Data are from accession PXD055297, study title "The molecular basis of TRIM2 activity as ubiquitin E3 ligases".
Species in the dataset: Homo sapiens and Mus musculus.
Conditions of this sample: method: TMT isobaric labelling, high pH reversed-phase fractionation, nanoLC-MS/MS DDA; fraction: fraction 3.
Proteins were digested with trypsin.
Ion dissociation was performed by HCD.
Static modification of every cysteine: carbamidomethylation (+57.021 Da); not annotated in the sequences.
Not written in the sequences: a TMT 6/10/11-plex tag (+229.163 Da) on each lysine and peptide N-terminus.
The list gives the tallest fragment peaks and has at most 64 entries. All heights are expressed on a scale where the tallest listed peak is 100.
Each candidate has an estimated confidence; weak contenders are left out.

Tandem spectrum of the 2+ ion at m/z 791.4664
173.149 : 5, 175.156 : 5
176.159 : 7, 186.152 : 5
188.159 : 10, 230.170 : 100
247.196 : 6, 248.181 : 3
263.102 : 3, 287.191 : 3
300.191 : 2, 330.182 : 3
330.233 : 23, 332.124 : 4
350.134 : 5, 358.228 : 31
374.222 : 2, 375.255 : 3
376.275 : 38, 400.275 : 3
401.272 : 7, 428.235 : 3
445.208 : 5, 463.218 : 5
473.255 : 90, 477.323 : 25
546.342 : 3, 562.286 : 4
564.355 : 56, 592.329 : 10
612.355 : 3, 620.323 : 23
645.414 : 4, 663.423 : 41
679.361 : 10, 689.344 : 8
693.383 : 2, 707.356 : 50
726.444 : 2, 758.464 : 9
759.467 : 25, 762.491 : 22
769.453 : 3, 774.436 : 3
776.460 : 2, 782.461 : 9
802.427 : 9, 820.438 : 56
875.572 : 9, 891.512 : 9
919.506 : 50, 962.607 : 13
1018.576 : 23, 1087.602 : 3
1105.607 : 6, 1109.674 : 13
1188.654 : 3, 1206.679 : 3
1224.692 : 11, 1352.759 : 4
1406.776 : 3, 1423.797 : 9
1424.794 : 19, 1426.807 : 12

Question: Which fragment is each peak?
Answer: 376.275 (y1 +K) | 477.323 (y2 +T) | 564.355 (y3 +S) | 663.423 (y4 +V) | 762.491 (y5 +V) | 875.572 (y6 +L) | 962.607 (y7 +S) | 1109.674 (y8 +F) | 1224.692 (y9 +D) | 358.228 (b1 +Q) | 473.255 (b2 +D) | 620.323 (b3 +F) | 707.356 (b4 +S) | 820.438 (b5 +L) | 919.506 (b6 +V) | 1018.576 (b7 +V) | 1105.607 (b8 +S) | 546.342 (y3-H2O) | 645.414 (y4-H2O) | 689.344 (b4-H2O) | 802.427 (b5-H2O) | 1087.602 (b8-H2O) | 1188.654 (b9-H2O) | 330.233 (a1) | 592.329 (a3) | 679.361 (a4) | 891.512 (a6) | 782.461 (precursor-H2O^2) | 263.102 (internal-DF) | 300.191 (internal-SLV) | 332.124 (internal-DFS-H2O) | 350.134 (internal-DFS) | 463.218 (internal-DFSL) | 230.170 (cleaved tag)

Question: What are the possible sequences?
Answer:
1) QDFSLVVSTK | secure

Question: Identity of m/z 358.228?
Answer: m/z 358.228, ion b1, the first residue (Q), charge 1+.